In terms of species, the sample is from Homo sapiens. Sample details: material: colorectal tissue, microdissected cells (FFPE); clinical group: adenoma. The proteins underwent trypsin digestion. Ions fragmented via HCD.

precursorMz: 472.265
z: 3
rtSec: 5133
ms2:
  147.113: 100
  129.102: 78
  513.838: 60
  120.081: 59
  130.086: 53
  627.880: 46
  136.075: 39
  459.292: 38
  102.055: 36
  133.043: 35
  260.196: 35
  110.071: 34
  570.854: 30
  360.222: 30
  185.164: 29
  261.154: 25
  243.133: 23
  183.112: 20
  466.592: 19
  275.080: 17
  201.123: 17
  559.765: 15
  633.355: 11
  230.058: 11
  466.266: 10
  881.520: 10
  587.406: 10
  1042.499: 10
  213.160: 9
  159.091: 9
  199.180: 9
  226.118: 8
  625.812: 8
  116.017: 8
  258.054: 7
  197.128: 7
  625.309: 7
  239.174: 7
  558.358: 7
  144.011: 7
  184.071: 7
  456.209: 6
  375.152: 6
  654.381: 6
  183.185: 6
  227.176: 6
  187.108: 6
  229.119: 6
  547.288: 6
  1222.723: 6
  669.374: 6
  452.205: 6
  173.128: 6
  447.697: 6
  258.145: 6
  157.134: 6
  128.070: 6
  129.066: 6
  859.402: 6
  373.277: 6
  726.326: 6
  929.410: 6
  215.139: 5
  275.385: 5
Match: C[+57.0215]NNPRSVTLLIK
Confidence in the match: firm
Could also be: none found
Monoisotopic mass: 1413.7762 Da | Matched intensity: 47% | Backbone bonds with an ion: 8 of 11 | Protein match: T-complex protein 1 subunit zeta (CCT6A, P40227) | Protein positions: 366-377 | Species: Homo sapiens | Neutral mass: 1413.773 Da
Marked peaks: 129.102 (y1-H2O) | 130.086 (y1-NH3) | 133.043 (a1) | 147.113 (y1) | 258.054 (b2-NH3) | 260.196 (y2) | 275.080 (b2) | 373.277 (y3) | 456.209 (b8-H2O(2+)) | 466.266 (p-H2O(3+)) | 466.592 (p-NH3(3+)) | 513.838 (y9(2+)) | 570.854 (y10(2+)) | 587.406 (y5) | 627.880 (y11(2+)) | 929.410 (b8) | 1042.499 (b9)